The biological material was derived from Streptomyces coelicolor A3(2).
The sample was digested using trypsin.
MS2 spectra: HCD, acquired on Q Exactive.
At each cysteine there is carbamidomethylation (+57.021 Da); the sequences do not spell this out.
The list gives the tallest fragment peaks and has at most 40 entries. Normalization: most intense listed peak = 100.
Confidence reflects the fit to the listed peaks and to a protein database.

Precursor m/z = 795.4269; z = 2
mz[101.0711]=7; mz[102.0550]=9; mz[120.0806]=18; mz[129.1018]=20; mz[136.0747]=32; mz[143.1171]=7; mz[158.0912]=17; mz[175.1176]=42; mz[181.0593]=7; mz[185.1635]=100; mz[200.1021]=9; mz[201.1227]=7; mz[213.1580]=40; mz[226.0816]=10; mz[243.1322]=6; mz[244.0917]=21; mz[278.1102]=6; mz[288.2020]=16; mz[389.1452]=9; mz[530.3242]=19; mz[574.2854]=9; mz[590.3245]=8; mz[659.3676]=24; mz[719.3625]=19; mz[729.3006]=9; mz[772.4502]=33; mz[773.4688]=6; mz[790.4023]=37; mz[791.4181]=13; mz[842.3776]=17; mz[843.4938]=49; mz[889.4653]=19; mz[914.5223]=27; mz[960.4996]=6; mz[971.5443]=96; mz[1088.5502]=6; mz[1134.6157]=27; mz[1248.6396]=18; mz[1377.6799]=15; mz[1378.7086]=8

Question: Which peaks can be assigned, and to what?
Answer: {"imm E": 102.0550, "imm Y": 136.0747, "y1-NH3": 158.0912, "y1": 175.1176, "a2": 185.1635, "int GAA": 200.1021, "b2": 213.1580, "int EN-H2O": 226.0816, "int LE": 243.1322, "int EN": 244.0917, "int NY": 278.1102, "y2": 288.2020, "y4": 530.3242, "y5": 659.3676, "y6": 772.4502, "y7": 843.4938, "y8": 914.5223, "y9": 971.5443, "y10": 1134.6157, "y11": 1248.6396, "y12": 1377.6799}

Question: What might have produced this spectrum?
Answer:
1. LVENYGAALEEILR [99%]

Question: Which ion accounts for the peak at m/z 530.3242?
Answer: The ion y4 accounts for m/z 530.3242: the last 4 residues (EILR), charge 1+.

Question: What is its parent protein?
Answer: Large ribosomal subunit protein uL1 (rplA, P48950), residues 185 to 198.

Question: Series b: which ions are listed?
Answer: b2.